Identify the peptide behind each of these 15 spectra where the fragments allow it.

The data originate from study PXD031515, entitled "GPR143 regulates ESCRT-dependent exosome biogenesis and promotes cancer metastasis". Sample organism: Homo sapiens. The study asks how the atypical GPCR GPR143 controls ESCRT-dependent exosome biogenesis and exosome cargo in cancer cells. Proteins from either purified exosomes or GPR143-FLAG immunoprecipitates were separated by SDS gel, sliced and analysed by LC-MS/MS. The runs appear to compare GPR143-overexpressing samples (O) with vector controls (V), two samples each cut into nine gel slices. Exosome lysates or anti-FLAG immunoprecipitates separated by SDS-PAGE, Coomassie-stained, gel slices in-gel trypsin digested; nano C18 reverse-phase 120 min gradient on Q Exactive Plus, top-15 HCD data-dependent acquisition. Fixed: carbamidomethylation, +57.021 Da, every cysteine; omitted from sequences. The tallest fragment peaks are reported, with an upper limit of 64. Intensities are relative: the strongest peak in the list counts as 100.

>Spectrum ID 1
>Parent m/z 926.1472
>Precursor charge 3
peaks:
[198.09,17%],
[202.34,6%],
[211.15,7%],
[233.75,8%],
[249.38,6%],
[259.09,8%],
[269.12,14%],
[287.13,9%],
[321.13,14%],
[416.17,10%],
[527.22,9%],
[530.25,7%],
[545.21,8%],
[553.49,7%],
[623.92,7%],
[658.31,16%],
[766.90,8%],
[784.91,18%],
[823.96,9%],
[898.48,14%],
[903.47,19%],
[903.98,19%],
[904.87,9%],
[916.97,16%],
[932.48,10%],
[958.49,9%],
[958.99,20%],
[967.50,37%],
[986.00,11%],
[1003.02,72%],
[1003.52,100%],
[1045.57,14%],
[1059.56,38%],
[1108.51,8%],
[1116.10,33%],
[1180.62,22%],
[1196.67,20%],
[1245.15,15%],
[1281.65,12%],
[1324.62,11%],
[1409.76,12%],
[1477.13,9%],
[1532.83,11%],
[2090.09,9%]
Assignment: unidentified

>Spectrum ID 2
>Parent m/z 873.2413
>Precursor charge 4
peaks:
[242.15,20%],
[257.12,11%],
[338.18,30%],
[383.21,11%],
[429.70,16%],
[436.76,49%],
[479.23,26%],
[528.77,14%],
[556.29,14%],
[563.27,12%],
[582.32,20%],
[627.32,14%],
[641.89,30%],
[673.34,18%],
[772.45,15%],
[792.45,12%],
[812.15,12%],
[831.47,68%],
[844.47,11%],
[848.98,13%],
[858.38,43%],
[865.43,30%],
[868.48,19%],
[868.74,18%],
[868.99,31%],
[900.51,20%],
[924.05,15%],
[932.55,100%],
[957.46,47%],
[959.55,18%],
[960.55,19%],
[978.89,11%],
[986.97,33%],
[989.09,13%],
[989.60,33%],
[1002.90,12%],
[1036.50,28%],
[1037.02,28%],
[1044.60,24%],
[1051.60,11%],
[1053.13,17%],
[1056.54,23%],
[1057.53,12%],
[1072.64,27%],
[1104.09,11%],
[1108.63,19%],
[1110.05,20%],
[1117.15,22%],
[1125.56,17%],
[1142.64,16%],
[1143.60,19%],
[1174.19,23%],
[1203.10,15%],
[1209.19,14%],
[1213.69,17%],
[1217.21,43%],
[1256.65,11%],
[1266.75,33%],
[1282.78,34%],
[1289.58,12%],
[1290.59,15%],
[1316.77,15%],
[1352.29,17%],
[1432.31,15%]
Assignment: VHTFAACAVVSLQQLPEKLNPIIKPLMETIK picked at isotope +1 - 99%
Matched peaks: {"y16^2+": 932.55, "y7": 831.47, "b9": 957.46, "y21^2+": 1217.21, "b8": 858.38, "y11": 1282.78, "y17^2+ M+1": 989.60, "y22^2+": 1266.75, "parent-NH3^4+ M+1": 868.99, "b3": 338.18, "y11^2+": 641.89, "y9": 1072.64, "b9^2+": 479.23, "y18-NH3^2+": 1044.60, "b10": 1056.54, "y19^2+": 1117.15, "internal-LQ": 242.15, "internal-PEKLN": 582.32, "parent-H2O^4+": 868.48, "y19-NH3^2+": 1108.63, "y8 M+1": 960.55, "y8": 959.55, "parent-NH3^4+": 868.74, "b11-H2O": 1125.56, "y18^2+": 1053.13, "b8^2+": 429.70, "y16-NH3^2+": 924.05, "b10^2+": 528.77, "b5": 556.29, "b6": 627.32, "y17^2+": 989.09, "b10 M+1": 1057.53, "b11-H2O^2+": 563.27, "internal-QQ": 257.12, "b20^2+": 1104.09, "b12": 1256.65}

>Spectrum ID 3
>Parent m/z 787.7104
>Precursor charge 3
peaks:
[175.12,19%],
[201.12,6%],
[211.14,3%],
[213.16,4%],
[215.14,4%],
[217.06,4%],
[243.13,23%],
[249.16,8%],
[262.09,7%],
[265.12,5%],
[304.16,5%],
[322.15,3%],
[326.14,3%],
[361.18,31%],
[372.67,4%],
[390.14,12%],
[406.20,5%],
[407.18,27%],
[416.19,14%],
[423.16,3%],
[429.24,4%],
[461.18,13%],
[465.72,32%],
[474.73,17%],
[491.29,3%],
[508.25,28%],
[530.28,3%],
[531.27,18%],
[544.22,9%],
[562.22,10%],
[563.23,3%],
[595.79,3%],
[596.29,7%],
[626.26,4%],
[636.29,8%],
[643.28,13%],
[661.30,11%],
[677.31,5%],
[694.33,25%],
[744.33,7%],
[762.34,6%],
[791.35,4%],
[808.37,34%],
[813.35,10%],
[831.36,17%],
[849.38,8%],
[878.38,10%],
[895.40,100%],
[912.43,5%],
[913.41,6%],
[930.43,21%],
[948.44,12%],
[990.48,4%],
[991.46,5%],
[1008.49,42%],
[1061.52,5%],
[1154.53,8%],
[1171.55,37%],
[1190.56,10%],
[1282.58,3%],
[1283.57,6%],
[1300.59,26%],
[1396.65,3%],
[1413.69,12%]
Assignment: M(ox)NQATVTSVLEYLSNWFGER - 99%
Matched peaks: {"y7": 895.40, "y8": 1008.49, "y9": 1171.55, "y6": 808.37, "y3": 361.18, "y4": 508.25, "y10": 1300.59, "y5": 694.33, "internal-LE": 243.13, "b9-H2O": 930.43, "y1": 175.12, "b8-H2O": 831.36, "b6-H2O": 643.28, "b4": 461.18, "b9": 948.44, "y11": 1413.69, "b3": 390.14, "b6": 661.30, "b11": 1190.56, "b5": 562.22, "y7-NH3": 878.38, "b5-H2O": 544.22, "b8": 849.38, "y9-NH3": 1154.53, "b2": 262.09, "b7-H2O": 744.33, "y10-NH3": 1283.57, "internal-TV": 201.12, "b7": 762.34, "y8-NH3": 991.46, "internal-LEY": 406.20, "y2": 304.16, "b10": 1061.52, "y6-NH3": 791.35, "internal-VL": 213.16, "internal-SVLE": 429.24, "internal-LE-CO": 215.14, "y8-H2O": 990.48, "b3-CH4SO": 326.14, "y11-NH3": 1396.65, "y10-H2O": 1282.58, "b5 M+1": 563.23}

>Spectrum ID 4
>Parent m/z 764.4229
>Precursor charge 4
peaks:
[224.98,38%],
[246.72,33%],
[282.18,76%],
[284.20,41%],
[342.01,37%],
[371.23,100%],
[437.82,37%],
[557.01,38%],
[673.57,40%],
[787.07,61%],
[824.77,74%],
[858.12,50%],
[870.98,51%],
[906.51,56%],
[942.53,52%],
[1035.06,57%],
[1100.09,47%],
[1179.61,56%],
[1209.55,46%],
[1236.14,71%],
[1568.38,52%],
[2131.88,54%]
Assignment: unassigned

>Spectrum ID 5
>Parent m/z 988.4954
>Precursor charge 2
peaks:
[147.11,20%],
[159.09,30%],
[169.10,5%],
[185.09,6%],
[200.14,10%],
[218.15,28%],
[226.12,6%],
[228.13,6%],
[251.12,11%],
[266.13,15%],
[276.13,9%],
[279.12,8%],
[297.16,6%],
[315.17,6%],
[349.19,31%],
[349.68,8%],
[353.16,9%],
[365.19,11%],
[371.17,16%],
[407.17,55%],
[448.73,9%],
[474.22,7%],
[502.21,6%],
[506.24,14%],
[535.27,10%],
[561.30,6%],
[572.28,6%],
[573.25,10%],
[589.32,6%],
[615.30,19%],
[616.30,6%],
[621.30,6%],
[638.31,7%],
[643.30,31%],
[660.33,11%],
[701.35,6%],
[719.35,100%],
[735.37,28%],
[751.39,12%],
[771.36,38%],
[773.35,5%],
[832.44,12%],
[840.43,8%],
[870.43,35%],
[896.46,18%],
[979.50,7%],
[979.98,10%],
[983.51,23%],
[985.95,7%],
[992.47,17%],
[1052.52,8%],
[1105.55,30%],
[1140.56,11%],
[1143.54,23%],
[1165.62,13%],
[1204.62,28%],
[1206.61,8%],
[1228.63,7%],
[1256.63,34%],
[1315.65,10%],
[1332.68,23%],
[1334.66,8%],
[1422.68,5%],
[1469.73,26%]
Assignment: MFQVHQVLCIPSWMAK picked at isotope +1 - 99%
Matched peaks: {"y6": 719.35, "b3": 407.17, "b6": 771.36, "b7": 870.43, "b10": 1256.63, "y3": 349.19, "b5": 643.30, "y9": 1105.55, "immonium W": 159.09, "y2": 218.15, "y12^2+": 735.37, "y10": 1204.62, "y12": 1469.73, "y11": 1332.68, "b9": 1143.54, "b8": 983.51, "y1": 147.11, "a5": 615.30, "y8": 992.47, "internal-CIP": 371.17, "internal-HQ": 266.13, "b4": 506.24, "y7": 832.44, "internal-QVH": 365.19, "a2": 251.12, "internal-PSWMA": 573.25, "y4": 535.27, "y11-NH3": 1315.65, "y2-H2O": 200.14, "internal-FQ": 276.13, "y14-NH3^2+": 840.43, "b2": 279.12, "a10": 1228.63, "a5 M+1": 616.30, "internal-PSWM": 502.21, "internal-PS": 185.09, "y6-H2O": 701.35, "internal-QV": 228.13, "b9^2+": 572.28, "b12-H2O": 1422.68}

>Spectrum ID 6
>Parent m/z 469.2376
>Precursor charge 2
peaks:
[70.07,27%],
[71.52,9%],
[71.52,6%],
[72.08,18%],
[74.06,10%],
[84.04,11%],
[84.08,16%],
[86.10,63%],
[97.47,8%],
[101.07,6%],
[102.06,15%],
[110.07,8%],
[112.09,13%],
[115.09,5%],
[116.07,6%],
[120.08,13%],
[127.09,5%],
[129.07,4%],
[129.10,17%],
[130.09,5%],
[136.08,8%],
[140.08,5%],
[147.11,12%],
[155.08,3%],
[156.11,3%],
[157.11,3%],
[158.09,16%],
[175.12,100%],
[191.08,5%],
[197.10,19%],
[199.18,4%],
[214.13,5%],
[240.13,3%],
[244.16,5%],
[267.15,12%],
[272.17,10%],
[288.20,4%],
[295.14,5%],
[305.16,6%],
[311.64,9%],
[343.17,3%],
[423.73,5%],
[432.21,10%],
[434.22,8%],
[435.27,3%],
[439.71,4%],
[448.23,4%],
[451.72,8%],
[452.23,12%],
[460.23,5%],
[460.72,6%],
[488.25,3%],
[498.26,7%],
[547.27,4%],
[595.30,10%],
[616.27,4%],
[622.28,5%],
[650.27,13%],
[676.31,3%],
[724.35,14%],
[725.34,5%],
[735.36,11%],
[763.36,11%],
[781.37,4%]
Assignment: GRECFLR - 99%
Matched peaks: {"y1": 175.12, "immonium L/I": 86.10, "b2-NH3": 197.10, "y1-NH3": 158.09, "immonium E": 102.06, "y5": 724.35, "immonium F": 120.08, "b5": 650.27, "immonium R-NH3": 112.09, "a6": 735.36, "b6": 763.36, "immonium E-H2O": 84.04, "y6-NH3^2+": 432.21, "y4": 595.30, "parent-NH3^2+": 460.72, "a5": 622.28, "y5 M+1": 725.34, "b2": 214.13, "parent-H2O^2+": 460.23, "y2": 288.20, "b3": 343.17, "y3": 435.27, "y1-H2O": 157.11}

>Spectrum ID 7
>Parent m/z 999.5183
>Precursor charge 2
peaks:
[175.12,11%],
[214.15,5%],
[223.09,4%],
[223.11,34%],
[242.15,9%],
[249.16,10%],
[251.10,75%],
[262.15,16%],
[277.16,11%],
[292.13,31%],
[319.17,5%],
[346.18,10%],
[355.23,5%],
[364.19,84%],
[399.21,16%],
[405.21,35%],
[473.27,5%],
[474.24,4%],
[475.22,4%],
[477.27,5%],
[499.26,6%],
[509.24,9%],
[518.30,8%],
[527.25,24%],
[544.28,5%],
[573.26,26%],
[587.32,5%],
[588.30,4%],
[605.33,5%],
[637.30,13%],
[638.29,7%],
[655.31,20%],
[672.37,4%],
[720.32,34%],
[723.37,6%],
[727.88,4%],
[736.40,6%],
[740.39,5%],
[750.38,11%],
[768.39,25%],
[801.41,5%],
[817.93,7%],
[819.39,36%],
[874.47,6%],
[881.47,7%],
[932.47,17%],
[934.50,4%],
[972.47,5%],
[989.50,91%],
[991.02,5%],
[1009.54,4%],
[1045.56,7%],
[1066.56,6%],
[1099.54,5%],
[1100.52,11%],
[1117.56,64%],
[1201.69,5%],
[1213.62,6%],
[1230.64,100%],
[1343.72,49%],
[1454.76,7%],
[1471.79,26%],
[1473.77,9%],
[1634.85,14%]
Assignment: not identified

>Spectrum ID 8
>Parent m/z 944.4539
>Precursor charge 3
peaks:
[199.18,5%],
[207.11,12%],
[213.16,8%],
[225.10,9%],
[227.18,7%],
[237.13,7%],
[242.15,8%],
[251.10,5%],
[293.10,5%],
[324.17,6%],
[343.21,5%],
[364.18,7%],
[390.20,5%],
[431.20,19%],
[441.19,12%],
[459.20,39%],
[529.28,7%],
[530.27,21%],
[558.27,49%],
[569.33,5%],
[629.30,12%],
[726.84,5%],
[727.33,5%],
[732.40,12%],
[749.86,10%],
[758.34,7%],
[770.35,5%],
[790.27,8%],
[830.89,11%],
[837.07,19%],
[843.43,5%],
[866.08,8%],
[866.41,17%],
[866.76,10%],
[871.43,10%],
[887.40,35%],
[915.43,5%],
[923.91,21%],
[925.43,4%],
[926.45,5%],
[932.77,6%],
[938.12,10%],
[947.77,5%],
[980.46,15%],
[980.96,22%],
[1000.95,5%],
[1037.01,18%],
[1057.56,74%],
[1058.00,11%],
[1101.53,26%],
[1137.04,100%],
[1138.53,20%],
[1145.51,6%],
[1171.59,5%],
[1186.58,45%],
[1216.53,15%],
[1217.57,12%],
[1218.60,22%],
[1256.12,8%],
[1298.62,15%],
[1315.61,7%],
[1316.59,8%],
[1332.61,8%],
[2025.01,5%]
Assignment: unassigned

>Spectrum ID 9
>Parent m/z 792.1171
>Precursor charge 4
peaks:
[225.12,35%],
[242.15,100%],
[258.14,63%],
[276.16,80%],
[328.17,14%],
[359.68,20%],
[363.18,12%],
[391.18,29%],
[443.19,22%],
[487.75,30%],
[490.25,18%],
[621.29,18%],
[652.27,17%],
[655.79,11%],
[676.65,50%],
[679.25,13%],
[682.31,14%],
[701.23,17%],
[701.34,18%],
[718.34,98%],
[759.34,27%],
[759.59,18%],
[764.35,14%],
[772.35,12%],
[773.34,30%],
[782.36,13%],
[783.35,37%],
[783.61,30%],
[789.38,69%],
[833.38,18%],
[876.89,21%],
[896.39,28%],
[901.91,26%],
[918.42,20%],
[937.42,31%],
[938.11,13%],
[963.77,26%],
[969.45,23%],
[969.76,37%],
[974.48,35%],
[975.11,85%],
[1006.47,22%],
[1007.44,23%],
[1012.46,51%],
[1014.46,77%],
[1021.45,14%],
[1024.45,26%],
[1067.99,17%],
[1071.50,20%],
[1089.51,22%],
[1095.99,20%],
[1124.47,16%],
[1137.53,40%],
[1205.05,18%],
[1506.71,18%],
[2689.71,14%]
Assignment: LQNGDLDHMIPQHCSSELDGKAPMVDEK picked at isotope +1 - 99%
Matched peaks: {"b2": 242.15, "y6": 718.34, "y26^3+": 975.11, "y2": 276.16, "y18^2+": 1014.46, "y7": 789.38, "y2-H2O": 258.14, "y18^3+": 676.65, "b10": 1137.53, "b2-NH3": 225.12, "y9": 974.48, "y7-NH3 M+1": 773.34, "y9^2+": 487.75, "y3": 391.18, "y16^2+": 901.91, "b9": 1024.45, "b26^3+": 963.77, "b9-NH3": 1007.44, "internal-PMVD": 443.19, "y10": 1089.51, "y10-H2O": 1071.50, "y6^2+": 359.68, "b19^2+": 1095.99, "y4": 490.25, "y21^2+": 1205.05, "y15^2+": 833.38, "y5": 621.29, "internal-PMV": 328.17, "y7-NH3": 772.35, "internal-PQH": 363.18}

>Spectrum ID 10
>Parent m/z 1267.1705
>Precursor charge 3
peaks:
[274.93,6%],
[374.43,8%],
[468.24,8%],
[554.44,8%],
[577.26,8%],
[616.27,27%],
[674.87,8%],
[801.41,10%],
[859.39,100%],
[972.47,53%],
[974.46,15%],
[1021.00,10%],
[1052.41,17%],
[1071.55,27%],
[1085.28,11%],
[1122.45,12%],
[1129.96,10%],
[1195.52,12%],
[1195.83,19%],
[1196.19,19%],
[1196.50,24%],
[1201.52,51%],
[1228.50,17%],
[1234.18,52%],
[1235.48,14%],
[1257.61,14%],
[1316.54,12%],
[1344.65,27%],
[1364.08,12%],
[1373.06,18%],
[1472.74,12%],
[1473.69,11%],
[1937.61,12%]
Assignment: none found

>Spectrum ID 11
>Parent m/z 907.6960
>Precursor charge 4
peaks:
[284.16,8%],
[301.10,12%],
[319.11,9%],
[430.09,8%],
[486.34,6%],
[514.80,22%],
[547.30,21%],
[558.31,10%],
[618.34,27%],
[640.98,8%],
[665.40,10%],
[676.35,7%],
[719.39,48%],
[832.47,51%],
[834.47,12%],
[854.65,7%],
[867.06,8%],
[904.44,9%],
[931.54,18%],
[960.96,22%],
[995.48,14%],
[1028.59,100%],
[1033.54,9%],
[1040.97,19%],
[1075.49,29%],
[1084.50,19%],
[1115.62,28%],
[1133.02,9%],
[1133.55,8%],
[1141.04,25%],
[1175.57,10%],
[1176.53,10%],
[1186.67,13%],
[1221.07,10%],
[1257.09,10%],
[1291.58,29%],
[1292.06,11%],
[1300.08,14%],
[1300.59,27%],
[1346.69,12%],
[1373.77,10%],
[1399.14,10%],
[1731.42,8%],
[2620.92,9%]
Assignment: no peptide assigned

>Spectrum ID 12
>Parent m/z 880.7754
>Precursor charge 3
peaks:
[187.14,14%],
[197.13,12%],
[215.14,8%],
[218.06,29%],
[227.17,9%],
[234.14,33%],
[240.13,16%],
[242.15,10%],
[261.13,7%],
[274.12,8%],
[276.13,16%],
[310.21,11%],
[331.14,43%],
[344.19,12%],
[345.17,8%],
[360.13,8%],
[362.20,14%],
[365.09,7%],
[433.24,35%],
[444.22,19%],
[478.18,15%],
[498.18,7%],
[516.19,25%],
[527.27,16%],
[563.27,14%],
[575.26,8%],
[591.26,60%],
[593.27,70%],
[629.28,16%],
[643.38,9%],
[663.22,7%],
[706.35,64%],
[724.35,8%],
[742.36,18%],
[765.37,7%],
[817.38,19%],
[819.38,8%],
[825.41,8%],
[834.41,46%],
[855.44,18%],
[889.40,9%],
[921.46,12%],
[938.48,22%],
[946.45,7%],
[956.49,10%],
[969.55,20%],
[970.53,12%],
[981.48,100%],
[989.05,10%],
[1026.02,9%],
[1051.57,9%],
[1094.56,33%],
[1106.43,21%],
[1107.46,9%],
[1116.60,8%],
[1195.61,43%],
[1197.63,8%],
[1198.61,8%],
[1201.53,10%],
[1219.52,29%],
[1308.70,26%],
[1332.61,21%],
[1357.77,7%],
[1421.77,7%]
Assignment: GCLLM(ox)PSSEDLLLTLFQLCAQSK - 99%
Matched peaks: {"y8": 981.48, "y5": 593.27, "y6": 706.35, "b5": 591.26, "y7": 834.41, "y10": 1195.61, "b3": 331.14, "y4": 433.24, "y9": 1094.56, "y2": 234.14, "b11": 1219.52, "b2": 218.06, "y11": 1308.70, "internal-PSSED": 516.19, "b12": 1332.61, "b4": 444.22, "y7-NH3": 817.38, "internal-FQ": 276.13, "b5-CH4SO": 527.27, "internal-PSSEDL": 629.28, "internal-LT-CO": 187.14, "y3": 362.20, "a5": 563.27, "internal-LT-H2O": 197.13, "y3-H2O": 344.19, "b11-H2O": 1201.53, "internal-QL": 242.15, "internal-LL": 227.17, "internal-LT": 215.14, "y5-H2O": 575.26, "y3-NH3": 345.17, "internal-CAQ": 360.13, "internal-CL": 274.12, "internal-LM(ox)": 261.13, "y12": 1421.77}

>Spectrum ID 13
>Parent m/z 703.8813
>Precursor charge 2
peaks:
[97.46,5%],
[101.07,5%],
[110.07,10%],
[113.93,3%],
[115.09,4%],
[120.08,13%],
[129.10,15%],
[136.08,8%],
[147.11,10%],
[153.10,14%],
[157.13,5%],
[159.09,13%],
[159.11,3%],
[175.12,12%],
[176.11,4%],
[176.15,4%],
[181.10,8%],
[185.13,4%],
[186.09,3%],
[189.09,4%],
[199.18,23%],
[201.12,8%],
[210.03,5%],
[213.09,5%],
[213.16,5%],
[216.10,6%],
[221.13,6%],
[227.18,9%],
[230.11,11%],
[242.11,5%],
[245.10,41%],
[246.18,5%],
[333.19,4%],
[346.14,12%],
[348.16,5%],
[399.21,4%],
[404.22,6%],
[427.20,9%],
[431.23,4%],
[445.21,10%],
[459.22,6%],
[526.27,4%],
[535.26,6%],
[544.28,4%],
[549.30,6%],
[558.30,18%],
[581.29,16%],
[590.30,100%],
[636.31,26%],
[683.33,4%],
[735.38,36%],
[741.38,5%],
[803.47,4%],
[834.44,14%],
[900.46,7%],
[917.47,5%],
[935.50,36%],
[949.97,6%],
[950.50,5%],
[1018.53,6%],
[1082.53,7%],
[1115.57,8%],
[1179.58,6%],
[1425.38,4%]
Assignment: LLPM(ox)TVVTMASAR picked at isotope +1 - 99%
Matched peaks: {"y11^2+": 590.30, "internal-PM(ox)": 245.10, "y7": 735.38, "y9": 935.50, "y6": 636.31, "a2": 199.18, "y11-CH4SO^2+": 558.30, "y11-H2O^2+": 581.29, "y8": 834.44, "internal-PM(ox)T": 346.14, "y1": 175.12, "internal-ASA": 230.11, "internal-PM(ox)TV": 445.21, "b2": 227.18, "internal-TV": 201.12, "y10": 1082.53, "y5": 535.26, "internal-LPM(ox)T": 459.22, "y11": 1179.58, "y4": 404.22, "y10-CH4SO": 1018.53, "y9-H2O": 917.47, "internal-M(ox)TV": 348.16, "internal-PM(ox)TVV": 544.28, "internal-VVTM": 431.23, "y3": 333.19}

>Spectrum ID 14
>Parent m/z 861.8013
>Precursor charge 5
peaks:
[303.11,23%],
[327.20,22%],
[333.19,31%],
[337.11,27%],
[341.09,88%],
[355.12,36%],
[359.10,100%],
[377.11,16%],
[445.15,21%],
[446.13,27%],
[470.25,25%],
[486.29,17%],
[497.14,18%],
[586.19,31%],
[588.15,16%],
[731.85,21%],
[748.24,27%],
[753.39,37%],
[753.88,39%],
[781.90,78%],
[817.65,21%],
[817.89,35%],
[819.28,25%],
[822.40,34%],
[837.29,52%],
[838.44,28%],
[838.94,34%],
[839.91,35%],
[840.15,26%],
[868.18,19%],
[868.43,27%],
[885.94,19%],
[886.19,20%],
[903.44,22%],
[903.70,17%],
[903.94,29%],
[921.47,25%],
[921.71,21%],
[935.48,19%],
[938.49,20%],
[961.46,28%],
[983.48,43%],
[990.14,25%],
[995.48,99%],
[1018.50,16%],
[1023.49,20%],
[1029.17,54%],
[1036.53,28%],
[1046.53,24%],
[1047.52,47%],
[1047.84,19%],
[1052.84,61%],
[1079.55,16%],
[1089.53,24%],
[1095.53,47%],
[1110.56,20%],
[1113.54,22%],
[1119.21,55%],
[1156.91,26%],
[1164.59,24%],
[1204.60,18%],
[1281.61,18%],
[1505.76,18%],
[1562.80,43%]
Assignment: ESCSCAAALAQATPDHFHMQSESLIGPLMQTISHQHWK - 99%
Matched peaks: {"b3-H2O": 359.10, "y25^3+": 995.48, "y13^2+": 781.90, "y27^3+": 1052.84, "y29^3+": 1119.21, "y26^3+": 1029.17, "b8": 837.29, "y28^3+": 1095.53, "y13": 1562.80, "y12^2+ M+1": 753.88, "y12^2+": 753.39, "y6": 822.40, "y14^2+ M+1": 838.94, "y2": 333.19, "y8": 1036.53, "y14^2+": 838.44, "b4-H2O": 446.13, "b7-H2O": 748.24, "y30^3+": 1156.91, "y3": 470.25, "b8-H2O": 819.28, "y9": 1164.59, "y18^2+": 1046.53, "internal-CAA": 303.11, "internal-AAAL": 327.20, "y16^2+": 938.49, "y19^2+": 1110.56, "y7": 935.48, "y12": 1505.76, "b3": 377.11}

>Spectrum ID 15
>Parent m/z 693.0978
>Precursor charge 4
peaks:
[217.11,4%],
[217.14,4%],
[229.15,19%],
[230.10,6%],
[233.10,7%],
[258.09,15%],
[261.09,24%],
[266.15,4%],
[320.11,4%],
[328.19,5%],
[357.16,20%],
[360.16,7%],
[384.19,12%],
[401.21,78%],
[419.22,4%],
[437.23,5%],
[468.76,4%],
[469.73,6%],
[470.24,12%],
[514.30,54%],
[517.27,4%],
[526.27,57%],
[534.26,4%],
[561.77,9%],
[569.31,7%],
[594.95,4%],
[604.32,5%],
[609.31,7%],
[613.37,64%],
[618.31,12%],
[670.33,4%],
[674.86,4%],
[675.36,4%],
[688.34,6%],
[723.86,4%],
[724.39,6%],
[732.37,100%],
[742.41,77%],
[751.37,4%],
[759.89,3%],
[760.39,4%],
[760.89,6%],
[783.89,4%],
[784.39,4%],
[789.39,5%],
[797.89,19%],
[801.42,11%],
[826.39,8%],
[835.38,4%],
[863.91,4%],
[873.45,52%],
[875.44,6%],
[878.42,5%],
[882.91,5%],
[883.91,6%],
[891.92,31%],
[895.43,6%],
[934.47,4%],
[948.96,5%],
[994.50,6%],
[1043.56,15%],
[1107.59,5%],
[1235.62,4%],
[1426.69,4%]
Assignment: PCVIVSNHQSILDMMGLMEVLPER picked at isotope +1 - 99%
Matched peaks: {"b13^2+": 732.37, "y3": 401.21, "y6": 742.41, "y5": 613.37, "y4": 514.30, "y7": 873.45, "b16^2+": 891.92, "internal-ME": 261.09, "b3": 357.16, "b14^2+": 797.89, "b2": 258.09, "y9": 1043.56, "y3-NH3": 384.19, "b4": 470.24, "b11^2+": 618.31, "b10^2+": 561.77, "internal-ME-CO": 233.10, "b11-H2O^2+": 609.31, "internal-LDM": 360.16, "b5": 569.31, "a2": 230.10, "parent-H2O^4+": 688.34, "b16-H2O^2+": 882.91, "y7^2+": 437.23, "b12^2+ M+1": 675.36, "b12^2+": 674.86, "b11": 1235.62, "internal-MMG": 320.11, "b13-NH3^2+": 723.86}